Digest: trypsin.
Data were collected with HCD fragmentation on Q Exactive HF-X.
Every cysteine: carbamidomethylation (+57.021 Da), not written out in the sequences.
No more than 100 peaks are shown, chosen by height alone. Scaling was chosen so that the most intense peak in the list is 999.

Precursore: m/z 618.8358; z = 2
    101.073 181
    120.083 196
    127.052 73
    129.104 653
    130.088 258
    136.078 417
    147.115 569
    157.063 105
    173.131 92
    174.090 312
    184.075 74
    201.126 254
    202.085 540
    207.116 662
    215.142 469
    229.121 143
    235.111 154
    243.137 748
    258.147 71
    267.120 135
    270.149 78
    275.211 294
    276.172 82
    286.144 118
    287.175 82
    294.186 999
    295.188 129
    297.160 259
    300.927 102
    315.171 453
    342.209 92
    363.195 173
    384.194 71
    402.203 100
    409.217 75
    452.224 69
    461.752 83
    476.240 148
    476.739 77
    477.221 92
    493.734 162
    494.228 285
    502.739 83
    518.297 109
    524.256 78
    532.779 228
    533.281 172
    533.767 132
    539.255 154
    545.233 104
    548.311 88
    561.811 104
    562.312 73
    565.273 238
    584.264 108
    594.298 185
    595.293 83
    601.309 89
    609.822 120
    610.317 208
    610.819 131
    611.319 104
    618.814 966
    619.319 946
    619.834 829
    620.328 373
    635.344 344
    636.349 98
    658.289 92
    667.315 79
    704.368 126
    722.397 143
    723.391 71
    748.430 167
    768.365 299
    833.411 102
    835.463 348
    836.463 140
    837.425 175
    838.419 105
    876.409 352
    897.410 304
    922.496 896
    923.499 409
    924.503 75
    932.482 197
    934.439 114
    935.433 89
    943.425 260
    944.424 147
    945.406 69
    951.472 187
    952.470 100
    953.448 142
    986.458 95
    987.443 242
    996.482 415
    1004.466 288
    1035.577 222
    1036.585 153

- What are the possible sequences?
  1. NSLSSISSADKK (very strong)

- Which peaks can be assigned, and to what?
  922.496 y9+, 129.104 y1-H2O+, 147.115 y1+, 202.085 b2+, 315.171 b3+, 923.499 y9+ M+1, 835.463 y8+, 635.344 y6+, 174.090 a2+, 275.211 y2+, 297.160 b3-H2O+, 130.088 y1-NH3+, 1035.577 y10+, 610.317 parent-NH3++, 748.430 y7+, 1036.585 y10+ M+1, 836.463 y8+ M+1, 610.819 parent-NH3++ M+1, 609.822 parent-H2O++, 518.297 y10++, 611.319 parent-NH3++ M+2, 561.811 y11++, 402.203 b4+, 636.349 y6+ M+1, 548.311 y5+, 461.752 y9++, 287.175 a3+, 924.503 y9+ M+2, 184.075 b2-H2O+, 562.312 y11++ M+1, 384.194 b4-H2O+
Probable second peptide in the scan: GDINDKANDFK, charge 2, m/z 618.81; its peaks: 286.144 b3+, 294.186 y2+, 409.217 y3+, 594.298 y5+, 722.397 y6+, 837.425 y7+, 943.425 b9+, 951.472 y8+